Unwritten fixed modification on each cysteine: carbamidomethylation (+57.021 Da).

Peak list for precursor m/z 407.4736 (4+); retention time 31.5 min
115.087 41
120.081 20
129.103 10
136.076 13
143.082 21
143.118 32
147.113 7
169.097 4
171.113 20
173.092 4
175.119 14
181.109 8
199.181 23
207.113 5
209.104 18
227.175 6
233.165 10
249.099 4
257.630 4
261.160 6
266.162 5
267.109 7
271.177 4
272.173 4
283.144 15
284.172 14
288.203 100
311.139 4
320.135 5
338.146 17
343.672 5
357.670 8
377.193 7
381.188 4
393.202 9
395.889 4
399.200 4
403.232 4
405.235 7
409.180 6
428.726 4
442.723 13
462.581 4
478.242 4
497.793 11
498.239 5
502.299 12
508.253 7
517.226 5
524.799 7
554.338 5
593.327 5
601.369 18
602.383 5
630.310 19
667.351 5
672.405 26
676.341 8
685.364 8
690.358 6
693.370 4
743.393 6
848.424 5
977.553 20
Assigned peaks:
y1 +R 175.12
y2 +L 288.20
y3 +D 403.23
y4 +V 502.30
y5 +V 601.37
y6 +A 672.41
y7++ +H 405.24
y9 +PA 977.55
y10++ +A 524.80
y11++ +H 593.33
y11+++ 395.89
y13++ +AE 693.37
y13+++ 462.58
b2 +AA 143.08
b10++ 478.24
y2-NH3 271.18
a2 115.09
int AV-CO 143.12
int AP 169.10
int AV 171.11
int HA-CO 181.11
int HA 209.10
int EH-H2O 249.10
int EH 267.11
int AEH-H2O 320.14
int AEH 338.15
int HAPA 377.19
Suggested sequence: AAVAEHAPAHAVVDLR
Match confidence: confident
Other contenders: none close
Calculated monoisotopic mass: 1625.8638 Da | Share of listed intensity explained: 58% | Bond coverage: 12 of 15 | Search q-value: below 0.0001 | Protein match: Photosynthetic apparatus regulatory protein RegA (Pden_2781, A1B5S1) | Protein's organism: Paracoccus denitrificans | Observed mass: 1625.865 Da

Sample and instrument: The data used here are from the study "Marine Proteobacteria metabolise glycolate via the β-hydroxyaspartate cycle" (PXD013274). Sample organism: Paracoccus denitrificans PD1222. The sample: strain: PD1222; material: cells; time: mid-exponential phase; extract: SDS lysate, tryptic peptides (SP3). The peptides result from digestion with trypsin. Instrument for these spectra: Q Exactive.